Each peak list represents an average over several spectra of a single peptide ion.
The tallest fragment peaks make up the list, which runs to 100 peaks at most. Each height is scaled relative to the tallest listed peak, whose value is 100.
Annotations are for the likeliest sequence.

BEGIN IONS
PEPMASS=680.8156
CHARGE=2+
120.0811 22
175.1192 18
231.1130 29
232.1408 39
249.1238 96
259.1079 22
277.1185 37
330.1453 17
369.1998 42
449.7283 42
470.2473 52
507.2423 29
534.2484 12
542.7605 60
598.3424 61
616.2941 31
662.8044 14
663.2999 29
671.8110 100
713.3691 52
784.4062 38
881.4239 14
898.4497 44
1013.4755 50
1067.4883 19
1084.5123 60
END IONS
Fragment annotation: 120.0811 = immonium F | 175.1192 = y1 | 232.1408 = y2 | 249.1238 = a2 | 259.1079 = b2-H2O | 277.1185 = b2 | 330.1453 = b3-H2O | 369.1998 = y3 | 449.7283 = y8^2 | 470.2473 = y4 | 507.2423 = y9^2 | 534.2484 = y10-NH3^2 | 542.7605 = y10^2 | 598.3424 = y5 | 616.2941 = y11^2 | 671.8110 = p-H2O^2 | 713.3691 = y6 | 784.4062 = y7 | 881.4239 = y8-NH3 | 898.4497 = y8 | 1013.4755 = y9 | 1067.4883 = y10-NH3 | 1084.5123 = y10
Candidate peptides:
1) EFADNADKTHGR | high
PTMs: none
Molecular formula: C56H85N19O21
Share of listed intensity explained: 93%
Source protein: Respiratory nitrate reductase 1 alpha chain (narG, P09152)
Protein's organism: Escherichia coli
Order not fixed by the main ion series: none

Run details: In terms of species, the sample is from Escherichia coli. How were the ions fragmented? By HCD.